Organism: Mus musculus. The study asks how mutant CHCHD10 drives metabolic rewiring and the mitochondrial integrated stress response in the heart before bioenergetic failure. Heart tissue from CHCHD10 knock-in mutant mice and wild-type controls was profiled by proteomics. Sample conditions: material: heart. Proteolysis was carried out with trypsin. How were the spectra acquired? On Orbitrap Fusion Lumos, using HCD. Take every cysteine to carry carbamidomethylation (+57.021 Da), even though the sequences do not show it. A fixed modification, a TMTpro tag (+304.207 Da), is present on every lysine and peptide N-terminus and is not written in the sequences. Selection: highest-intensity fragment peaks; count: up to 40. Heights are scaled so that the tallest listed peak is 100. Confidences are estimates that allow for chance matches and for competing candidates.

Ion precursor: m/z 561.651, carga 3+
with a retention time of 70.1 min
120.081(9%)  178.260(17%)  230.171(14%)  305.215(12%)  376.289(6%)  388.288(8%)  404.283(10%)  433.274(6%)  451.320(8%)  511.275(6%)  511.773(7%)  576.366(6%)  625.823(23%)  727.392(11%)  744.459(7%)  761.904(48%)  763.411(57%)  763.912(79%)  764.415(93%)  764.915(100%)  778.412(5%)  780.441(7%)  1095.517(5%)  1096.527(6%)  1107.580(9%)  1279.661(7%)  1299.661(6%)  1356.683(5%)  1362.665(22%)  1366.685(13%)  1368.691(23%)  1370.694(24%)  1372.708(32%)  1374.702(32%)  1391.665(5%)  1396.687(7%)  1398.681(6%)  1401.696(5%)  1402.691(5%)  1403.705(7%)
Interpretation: no reliable match